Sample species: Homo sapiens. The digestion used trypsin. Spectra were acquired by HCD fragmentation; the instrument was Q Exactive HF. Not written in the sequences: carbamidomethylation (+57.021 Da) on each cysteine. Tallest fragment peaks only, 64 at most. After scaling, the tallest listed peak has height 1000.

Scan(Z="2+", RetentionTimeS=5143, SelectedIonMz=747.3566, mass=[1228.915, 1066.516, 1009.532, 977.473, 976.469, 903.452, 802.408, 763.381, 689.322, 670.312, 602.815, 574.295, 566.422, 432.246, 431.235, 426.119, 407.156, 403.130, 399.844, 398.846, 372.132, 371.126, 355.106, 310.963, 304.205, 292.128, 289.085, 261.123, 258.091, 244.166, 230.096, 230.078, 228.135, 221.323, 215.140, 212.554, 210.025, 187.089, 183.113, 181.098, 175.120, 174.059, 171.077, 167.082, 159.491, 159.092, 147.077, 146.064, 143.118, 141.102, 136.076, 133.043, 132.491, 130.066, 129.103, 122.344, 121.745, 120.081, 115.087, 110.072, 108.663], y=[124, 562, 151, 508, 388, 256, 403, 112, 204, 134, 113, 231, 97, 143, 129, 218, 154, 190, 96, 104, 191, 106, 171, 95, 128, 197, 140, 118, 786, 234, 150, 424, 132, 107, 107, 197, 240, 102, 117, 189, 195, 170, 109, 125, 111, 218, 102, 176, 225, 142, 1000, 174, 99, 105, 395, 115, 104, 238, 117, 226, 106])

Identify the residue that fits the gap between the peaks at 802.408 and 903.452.
Observed difference: 101.044. Matching residue: threonine (T). Residue mass: 101.048.

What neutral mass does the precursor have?
A neutral mass of 1492.699 Da follows from (m/z − 1.00728) × 2.

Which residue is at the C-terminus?
Arginine, written R.

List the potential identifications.
1. GIPCYTLDGDNIR (0.99)

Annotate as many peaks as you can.
y1 +R at 175.120, y5 at 574.295, y6 +D at 689.322, y7 +L at 802.408, y8 +T at 903.452, y9 +Y at 1066.516, a2 at 143.118, imm C(cam) at 133.043, imm Y at 136.076

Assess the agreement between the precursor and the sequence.
The calculated value is m/z 747.3563, and the resulting error is +0.4 ppm.

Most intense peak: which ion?
m/z 136.076 is labelled imm Y, which refers to the immonium ion of tyrosine.